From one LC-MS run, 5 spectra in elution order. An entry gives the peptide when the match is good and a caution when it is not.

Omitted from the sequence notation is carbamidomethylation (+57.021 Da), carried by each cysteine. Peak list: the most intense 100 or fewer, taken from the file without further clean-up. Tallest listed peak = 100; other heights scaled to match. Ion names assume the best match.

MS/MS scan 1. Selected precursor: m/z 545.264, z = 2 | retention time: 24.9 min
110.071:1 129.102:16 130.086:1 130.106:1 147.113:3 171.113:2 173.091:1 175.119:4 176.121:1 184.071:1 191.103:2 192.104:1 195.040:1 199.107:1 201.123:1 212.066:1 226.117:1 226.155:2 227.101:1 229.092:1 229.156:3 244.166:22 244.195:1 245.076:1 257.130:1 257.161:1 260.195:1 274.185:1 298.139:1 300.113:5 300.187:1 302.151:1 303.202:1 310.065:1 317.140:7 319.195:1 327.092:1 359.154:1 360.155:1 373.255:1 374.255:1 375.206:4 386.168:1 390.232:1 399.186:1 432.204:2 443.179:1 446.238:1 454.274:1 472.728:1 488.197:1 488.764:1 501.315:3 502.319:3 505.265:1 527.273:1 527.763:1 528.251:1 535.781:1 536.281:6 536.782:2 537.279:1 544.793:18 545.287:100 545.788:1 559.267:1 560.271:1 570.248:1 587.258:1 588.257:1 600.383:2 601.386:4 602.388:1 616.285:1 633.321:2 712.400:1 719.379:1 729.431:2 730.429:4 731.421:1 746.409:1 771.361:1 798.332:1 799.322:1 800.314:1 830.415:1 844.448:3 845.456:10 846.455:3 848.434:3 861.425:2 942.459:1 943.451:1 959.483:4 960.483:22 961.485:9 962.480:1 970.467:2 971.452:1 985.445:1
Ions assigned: 129.102 -> y1-H2O | 130.086 -> y1-NH3 | 130.106 -> y1-H2O iso1 | 147.113 -> y1 | 212.066 -> b2-NH3 | 229.092 -> b2 | 229.156 -> y2-NH3 | 303.202 -> y3 | 327.092 -> b3-NH3 | 390.232 -> y4 | 505.265 -> y5 | 616.285 -> y6-NH3 | 633.321 -> y6 | 746.409 -> y7 | 861.425 -> y8
Suggested sequence: NNDLQDSGVK
Confidence: 0.90
Modified residues: none
Share of listed intensity explained: 11%
Neutral mass: 1088.513 Da
Apparently also in the isolation window: KDDEVQVVR (2+), giving 175.119 -> y1 | 274.185 -> y2 | 359.154 -> b3 | 373.255 -> y3 | 488.197 -> b4 | 501.315 -> y4 | 600.383 -> y5 | 844.448 -> y7

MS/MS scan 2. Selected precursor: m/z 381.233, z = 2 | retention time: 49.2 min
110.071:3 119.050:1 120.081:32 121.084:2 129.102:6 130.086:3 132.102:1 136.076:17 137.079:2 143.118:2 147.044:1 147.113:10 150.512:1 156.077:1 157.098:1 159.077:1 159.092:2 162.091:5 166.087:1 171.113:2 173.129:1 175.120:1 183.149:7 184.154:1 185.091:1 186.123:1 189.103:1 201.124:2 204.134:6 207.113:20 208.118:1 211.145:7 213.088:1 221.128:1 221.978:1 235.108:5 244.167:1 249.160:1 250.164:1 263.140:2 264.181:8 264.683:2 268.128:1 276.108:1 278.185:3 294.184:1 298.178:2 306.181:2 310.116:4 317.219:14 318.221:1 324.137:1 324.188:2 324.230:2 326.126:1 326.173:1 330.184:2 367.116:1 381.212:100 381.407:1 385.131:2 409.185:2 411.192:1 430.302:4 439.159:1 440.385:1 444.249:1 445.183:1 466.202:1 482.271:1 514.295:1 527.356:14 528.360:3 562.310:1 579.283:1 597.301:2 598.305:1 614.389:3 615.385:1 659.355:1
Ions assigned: 120.081 -> imm. F | 121.084 -> imm. F iso1 | 129.102 -> y1-H2O | 130.086 -> y1-NH3 | 143.118 -> int(IG-CO) | 147.113 -> y1 | 157.098 -> int(SP-CO) | 171.113 -> int(IG) | 183.149 -> int(PI-CO) | 184.154 -> int(PI-CO) iso1 | 185.091 -> int(SP) | 186.123 -> y2-H2O | 204.134 -> y2 | 207.113 -> a2 | 208.118 -> a2 iso1 | 211.145 -> int(PI) | 235.108 -> b2 | 264.181 -> y5^2 | 264.683 -> y5^2 iso1 | 298.178 -> int(SPI) | 317.219 -> y3 | 318.221 -> y3 iso1 | 324.230 -> int(PII) | 430.302 -> y4 | 527.356 -> y5 | 528.360 -> y5 iso1 | 614.389 -> y6
Suggested sequence: FSPIIGK
Confidence: 0.95
Modified residues: none
Share of listed intensity explained: 47%
Neutral mass: 760.451 Da

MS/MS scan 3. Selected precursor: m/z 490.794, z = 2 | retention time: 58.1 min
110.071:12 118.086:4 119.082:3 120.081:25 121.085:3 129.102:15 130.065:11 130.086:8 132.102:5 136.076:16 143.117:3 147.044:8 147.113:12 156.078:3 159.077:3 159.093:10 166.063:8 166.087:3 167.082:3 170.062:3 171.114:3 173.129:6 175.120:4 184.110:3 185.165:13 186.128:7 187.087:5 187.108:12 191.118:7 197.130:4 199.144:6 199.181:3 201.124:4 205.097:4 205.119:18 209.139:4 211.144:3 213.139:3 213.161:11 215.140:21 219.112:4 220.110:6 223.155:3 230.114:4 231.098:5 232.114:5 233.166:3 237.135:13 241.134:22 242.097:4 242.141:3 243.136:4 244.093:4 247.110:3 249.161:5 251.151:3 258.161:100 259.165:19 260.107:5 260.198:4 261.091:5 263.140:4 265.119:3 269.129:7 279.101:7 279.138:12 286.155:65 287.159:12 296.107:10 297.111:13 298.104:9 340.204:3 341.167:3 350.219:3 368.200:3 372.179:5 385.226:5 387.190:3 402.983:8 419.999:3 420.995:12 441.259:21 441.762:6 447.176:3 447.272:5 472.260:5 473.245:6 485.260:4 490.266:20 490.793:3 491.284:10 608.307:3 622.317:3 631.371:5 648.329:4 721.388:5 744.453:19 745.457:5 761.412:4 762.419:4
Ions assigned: 110.071 -> imm. H | 129.102 -> y1-H2O | 130.086 -> y1-NH3 | 147.113 -> y1 | 209.139 -> a2 | 237.135 -> b2 | 260.198 -> y2 | 350.219 -> b3 | 441.259 -> y7^2 | 441.762 -> y7^2 iso1 | 490.793 -> parent^2 | 608.307 -> b5 | 631.371 -> y5 | 721.388 -> b6 | 744.453 -> y6 | 745.457 -> y6 iso1
Suggested sequence: VHLEELLK
Confidence: 0.80
Neutral mass: 979.573 Da

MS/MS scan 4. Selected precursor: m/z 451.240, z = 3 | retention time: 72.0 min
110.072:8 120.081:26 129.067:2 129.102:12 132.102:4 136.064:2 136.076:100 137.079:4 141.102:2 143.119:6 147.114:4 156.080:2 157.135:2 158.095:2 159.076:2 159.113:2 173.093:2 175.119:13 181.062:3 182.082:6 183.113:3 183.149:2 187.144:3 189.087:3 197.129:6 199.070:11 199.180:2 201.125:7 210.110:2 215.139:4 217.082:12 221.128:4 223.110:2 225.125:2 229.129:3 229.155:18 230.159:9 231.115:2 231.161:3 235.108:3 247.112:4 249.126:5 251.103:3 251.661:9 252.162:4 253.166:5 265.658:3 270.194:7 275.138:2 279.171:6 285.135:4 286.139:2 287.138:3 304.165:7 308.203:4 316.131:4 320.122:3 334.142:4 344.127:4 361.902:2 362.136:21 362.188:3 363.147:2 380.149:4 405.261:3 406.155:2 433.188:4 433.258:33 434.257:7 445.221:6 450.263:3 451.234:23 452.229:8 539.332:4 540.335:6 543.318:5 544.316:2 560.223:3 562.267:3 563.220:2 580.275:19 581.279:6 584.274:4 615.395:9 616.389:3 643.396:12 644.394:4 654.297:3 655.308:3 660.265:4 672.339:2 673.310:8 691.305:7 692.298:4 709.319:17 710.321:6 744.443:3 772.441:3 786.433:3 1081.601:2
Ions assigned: 120.081 -> imm. F | 136.076 -> imm. Y | 137.079 -> imm. Y iso1 | 158.095 -> y1-NH3 | 175.119 -> y1 | 253.166 -> b2-NH3 | 265.658 -> b4^2 | 270.194 -> b2 | 287.138 -> y2-NH3 | 304.165 -> y2 | 405.261 -> a3 | 433.258 -> b3 | 434.257 -> b3 iso1 | 562.267 -> y4-H2O | 580.275 -> y4 | 581.279 -> y4 iso1 | 643.396 -> b5 | 644.394 -> b5 iso1 | 691.305 -> y5-H2O | 692.298 -> y5-NH3 | 709.319 -> y5 | 710.321 -> y5 iso1 | 744.443 -> a6 | 772.441 -> b6
Suggested sequence: LRYPLEEFER
Confidence: 0.95
Modified residues: none
Share of listed intensity explained: 45%
Neutral mass: 1350.698 Da

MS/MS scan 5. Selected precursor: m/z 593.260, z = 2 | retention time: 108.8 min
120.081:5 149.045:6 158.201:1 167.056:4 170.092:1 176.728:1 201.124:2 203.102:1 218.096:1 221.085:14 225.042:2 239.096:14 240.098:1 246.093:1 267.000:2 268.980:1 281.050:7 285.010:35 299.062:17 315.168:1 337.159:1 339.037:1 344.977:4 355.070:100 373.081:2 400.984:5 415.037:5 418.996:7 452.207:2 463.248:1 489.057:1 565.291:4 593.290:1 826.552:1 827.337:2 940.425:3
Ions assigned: none
Suggested sequence: unknown
Neutral mass: 1184.505 Da

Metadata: The sample was obtained from Danio rerio. Sample details: material: gut; genotype: wild type. The digestion used trypsin. The mass spectrometer used was Orbitrap Exploris 480, with HCD as the fragmentation method.